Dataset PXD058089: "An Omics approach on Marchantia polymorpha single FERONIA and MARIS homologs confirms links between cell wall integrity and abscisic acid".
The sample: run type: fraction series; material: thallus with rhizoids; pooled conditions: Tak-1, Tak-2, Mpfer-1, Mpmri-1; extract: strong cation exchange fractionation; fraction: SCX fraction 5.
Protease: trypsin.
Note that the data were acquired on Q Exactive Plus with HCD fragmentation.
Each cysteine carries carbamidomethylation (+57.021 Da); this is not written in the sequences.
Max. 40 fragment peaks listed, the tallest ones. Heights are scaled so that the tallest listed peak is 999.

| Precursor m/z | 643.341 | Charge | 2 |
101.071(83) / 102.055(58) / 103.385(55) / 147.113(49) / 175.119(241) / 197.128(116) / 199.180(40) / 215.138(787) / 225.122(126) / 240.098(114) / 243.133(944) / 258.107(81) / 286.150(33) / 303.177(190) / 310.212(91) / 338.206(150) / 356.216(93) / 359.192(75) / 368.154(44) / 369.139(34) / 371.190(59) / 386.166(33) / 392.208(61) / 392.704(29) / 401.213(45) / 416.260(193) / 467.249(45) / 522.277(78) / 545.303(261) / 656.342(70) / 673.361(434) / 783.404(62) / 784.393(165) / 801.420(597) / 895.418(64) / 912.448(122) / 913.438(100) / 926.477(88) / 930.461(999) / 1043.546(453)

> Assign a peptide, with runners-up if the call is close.
ELIEQQELQR, probability 0.99

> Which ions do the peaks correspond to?
y1 +R (175.119); y2 +Q (303.177); y3 +L (416.260); y4 +E (545.303); y5 +Q (673.361); y6 +Q (801.420); y6 2+ (401.213); y7 +E (930.461); y8 +I (1043.546); y8 2+ (522.277); b2 +EL (243.133); b3 +I (356.216); y2-NH3 (286.150); y6-H2O (783.404); y6-NH3 (784.393); y6-H2O 2+ (392.208); y6-NH3 2+ (392.704); y7-H2O (912.448); y7-NH3 (913.438); b2-H2O (225.122); b3-H2O (338.206); b4-H2O (467.249); a1 (102.055); a2 (215.138); internal-EQ-H2O (240.098); internal-EQ (258.107); internal-EQQ-H2O (368.154); internal-IEQ (371.190); internal-EQQ (386.166); immonium Q (101.071)